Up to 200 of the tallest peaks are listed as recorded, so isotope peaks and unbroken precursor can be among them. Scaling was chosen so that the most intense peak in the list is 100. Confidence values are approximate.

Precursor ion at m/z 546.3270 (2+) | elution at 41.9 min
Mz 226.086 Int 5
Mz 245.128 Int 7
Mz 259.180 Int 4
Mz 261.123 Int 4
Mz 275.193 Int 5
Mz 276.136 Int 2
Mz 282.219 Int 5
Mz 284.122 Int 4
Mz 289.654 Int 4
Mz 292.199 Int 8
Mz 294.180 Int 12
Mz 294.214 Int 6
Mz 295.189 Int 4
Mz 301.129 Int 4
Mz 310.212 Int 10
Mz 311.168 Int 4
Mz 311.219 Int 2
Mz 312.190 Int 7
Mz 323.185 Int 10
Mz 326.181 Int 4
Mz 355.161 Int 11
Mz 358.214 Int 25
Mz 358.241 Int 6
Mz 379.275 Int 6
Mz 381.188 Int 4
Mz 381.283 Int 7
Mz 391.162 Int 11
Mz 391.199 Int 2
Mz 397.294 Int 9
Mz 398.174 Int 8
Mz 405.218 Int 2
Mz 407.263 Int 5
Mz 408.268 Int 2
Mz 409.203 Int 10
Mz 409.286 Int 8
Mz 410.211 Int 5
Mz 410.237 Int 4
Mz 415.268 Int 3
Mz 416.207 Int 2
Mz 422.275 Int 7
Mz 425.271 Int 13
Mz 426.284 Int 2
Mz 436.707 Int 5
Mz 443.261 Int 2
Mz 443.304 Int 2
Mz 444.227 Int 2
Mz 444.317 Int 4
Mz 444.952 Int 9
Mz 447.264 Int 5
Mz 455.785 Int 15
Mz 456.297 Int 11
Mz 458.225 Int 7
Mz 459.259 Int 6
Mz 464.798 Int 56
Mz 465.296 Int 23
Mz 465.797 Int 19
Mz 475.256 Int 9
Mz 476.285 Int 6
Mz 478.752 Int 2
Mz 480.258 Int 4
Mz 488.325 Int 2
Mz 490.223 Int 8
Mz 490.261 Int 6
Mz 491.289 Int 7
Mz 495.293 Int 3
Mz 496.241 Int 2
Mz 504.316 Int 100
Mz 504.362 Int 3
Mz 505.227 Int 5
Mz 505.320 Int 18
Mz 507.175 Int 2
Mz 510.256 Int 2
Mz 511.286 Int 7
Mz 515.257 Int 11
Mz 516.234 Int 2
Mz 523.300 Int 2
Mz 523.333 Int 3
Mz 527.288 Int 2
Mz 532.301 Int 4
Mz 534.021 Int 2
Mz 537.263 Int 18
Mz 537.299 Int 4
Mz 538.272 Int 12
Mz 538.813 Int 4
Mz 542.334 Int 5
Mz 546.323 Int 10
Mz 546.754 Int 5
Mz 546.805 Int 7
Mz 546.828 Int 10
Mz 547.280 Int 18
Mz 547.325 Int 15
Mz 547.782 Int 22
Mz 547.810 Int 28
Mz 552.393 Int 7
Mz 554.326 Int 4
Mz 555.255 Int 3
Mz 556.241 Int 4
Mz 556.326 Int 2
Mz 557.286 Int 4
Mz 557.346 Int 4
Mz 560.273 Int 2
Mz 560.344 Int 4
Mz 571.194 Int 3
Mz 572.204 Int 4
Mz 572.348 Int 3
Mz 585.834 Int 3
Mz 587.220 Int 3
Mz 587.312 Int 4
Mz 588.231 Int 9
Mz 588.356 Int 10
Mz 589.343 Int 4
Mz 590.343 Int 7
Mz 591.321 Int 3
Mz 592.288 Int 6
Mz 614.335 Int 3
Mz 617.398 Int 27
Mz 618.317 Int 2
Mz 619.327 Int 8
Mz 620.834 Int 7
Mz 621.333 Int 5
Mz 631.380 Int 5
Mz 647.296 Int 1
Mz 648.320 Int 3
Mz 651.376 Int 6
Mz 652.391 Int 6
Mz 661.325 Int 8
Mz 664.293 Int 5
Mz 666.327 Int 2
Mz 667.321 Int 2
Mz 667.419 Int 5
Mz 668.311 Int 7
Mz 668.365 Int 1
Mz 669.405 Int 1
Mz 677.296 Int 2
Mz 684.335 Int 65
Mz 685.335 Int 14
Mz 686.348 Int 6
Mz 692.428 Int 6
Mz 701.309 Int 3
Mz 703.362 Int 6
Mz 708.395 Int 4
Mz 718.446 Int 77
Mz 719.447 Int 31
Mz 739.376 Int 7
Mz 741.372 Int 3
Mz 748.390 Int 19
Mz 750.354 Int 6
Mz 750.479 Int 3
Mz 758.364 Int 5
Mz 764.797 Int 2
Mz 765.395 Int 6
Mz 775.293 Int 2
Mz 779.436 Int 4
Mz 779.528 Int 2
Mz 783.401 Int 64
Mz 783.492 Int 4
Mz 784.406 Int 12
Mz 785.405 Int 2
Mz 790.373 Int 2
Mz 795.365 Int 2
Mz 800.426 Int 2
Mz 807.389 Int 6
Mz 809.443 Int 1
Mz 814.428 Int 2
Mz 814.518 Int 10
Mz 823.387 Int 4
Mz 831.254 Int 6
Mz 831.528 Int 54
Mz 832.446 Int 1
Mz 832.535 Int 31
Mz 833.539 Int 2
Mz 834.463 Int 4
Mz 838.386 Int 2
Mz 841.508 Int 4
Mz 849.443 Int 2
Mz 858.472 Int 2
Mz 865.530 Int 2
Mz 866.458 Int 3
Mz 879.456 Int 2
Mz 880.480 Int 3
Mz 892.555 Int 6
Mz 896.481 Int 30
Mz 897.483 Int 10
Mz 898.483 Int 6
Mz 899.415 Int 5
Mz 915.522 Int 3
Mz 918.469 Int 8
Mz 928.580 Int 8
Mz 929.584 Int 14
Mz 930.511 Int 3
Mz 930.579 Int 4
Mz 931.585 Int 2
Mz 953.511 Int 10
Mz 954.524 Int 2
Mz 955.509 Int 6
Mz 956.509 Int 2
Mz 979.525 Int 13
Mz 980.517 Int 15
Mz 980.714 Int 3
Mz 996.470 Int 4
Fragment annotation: {"407.263": "y3+ +FIK", "504.316": "y4+ +P", "617.398": "y5+ +I", "718.446": "y6+ +T", "831.528": "y7+ +I", "928.580": "y8+ +P", "464.798": "y8++", "261.123": "b2+ +YP", "475.256": "b4+ +IT", "832.446": "b7+ +IPF", "814.518": "y7-NH3+", "455.785": "y8-H2O++", "546.323": "parent++", "294.180": "internal-PIT-H2O", "312.190": "internal-PIT", "425.271": "internal-PITI", "459.259": "internal-TIPF", "408.268": "y3+ iso1", "465.296": "y8++ iso1", "465.797": "y8++ iso2", "505.320": "y4+ iso1", "546.828": "parent++ iso1", "719.447": "y6+ iso1", "832.535": "y7+ iso1", "833.539": "y7+ iso2"}
Hits:
1. YPITIPFIK, 50%
2. YPLTIPFIK, 50%
I/L variants: identical fragment masses.

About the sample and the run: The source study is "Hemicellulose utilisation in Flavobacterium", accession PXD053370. Origin (species): Flavobacterium sp. F52. Recorded for this sample: strain: DSM2064 (UW101); material: whole cells; medium: minimal A medium with glucose. Cleaved with trypsin. The instrument was Orbitrap Fusion.